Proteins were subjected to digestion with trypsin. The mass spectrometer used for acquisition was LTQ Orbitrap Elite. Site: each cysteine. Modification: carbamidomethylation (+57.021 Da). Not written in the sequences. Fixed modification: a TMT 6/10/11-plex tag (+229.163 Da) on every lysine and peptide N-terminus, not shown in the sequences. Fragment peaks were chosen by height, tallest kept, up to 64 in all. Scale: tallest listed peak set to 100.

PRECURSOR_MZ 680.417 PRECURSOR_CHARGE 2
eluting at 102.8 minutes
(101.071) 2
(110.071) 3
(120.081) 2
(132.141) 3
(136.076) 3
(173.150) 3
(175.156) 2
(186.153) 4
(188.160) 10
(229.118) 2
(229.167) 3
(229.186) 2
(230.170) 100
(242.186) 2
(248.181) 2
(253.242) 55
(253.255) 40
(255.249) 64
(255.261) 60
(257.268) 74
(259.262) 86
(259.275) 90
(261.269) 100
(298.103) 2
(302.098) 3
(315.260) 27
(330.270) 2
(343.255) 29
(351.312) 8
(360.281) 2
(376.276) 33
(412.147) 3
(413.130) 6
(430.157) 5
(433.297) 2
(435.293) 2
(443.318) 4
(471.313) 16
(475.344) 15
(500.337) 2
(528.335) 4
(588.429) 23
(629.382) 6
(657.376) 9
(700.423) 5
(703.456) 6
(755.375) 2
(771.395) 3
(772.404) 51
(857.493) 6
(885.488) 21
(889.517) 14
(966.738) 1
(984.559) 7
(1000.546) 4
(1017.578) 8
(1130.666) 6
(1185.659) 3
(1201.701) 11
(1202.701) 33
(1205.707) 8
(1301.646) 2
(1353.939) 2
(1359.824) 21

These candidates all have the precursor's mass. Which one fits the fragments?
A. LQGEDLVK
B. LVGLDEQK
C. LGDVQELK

LQGEDLVK, candidate A.

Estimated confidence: 99%
Annotation:
immonium Q 101.071
cleaved tag 230.170
internal GED 302.098
a_1 315.260
b_1 343.255
y_1 376.276
internal QGED 430.157
a_2 443.318
b_2 471.313
y_2 475.344
a_3 500.337
b_3 528.335
y_3 588.429
a_4 629.382
b_4 657.376
y_4 703.456
b_5-NH3 755.375
b_5 772.404
a_6 857.493
b_6 885.488
y_6 889.517
b_7 984.559
y_7-NH3 1000.546
y_7 1017.578
prec 1359.824